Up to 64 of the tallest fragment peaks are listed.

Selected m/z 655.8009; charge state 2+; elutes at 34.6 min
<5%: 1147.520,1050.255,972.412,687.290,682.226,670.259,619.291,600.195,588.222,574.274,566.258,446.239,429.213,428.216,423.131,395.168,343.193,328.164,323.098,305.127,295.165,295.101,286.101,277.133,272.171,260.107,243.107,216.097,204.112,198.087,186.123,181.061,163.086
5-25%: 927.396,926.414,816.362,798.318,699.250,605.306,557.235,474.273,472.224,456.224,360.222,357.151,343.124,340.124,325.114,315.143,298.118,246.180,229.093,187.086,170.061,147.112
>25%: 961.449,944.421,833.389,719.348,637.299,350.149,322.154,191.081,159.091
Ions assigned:
y1	147.112
imm. W	159.091
int(NN)	229.093
int(QN)	243.107
y2	246.180
int(WQ)	315.143
a2	322.154
y3-NH3	343.193
b2	350.149
int(QNN)	357.151
y3	360.222
y9++	574.274
y5	605.306
y6	719.348
y7-NH3	816.362
y7	833.389
y8-NH3	944.421
y8	961.449
y9	1147.520
Suggested sequence: YWQNNMNNVK
Chance of being right: 99%
Mods: none
Calculated mass: 1309.5874 Da
Precursor mass error: -0.1 ppm
Intensity explained: 59%
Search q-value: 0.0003

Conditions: The sample was obtained from Arabidopsis thaliana. Proteolytic enzyme: trypsin.